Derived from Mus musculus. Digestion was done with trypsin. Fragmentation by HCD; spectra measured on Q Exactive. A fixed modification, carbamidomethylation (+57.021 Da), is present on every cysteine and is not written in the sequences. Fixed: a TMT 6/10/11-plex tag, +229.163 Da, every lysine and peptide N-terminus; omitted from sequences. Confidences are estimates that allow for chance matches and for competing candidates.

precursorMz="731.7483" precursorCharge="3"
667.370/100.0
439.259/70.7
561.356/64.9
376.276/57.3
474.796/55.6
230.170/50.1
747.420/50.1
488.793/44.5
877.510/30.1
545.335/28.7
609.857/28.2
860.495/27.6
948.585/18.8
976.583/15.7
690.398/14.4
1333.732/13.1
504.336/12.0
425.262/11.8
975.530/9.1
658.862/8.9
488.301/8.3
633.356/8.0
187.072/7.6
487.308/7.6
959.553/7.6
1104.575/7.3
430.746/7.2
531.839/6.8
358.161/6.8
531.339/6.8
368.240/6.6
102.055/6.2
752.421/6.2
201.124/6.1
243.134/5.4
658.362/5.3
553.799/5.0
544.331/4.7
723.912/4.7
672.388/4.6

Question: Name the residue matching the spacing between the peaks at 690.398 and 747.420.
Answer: It works out to 57.022, which fits glycine (G) (residue mass 57.021).

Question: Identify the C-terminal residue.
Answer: K (lysine).

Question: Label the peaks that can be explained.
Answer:
376.276,y1
504.336,y2
561.356,y3
690.398,y4
747.420,y5
975.530,y7
1104.575,y8
658.862,y10^2+
877.510,b5
439.259,b5^2+
976.583,b6
488.793,b6^2+
545.335,b7^2+
609.857,b8^2+
1333.732,b9
667.370,b9^2+
723.912,b10^2+
752.421,b11^2+
487.308,y2-17
544.331,y3-17
672.388,y4-18
633.356,b3-17
430.746,b5-17^2+
959.553,b6-17
658.362,b9-18^2+
948.585,a6
187.072,int GE
243.134,int LE
358.161,int LED
102.055,immonium E
230.170,tag ion

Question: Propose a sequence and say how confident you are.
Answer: {"RYTLNVLEDLGEGQK": 0.99}

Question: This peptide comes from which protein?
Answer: Plastin-3 (Pls3, Q99K51), residues 504 to 518.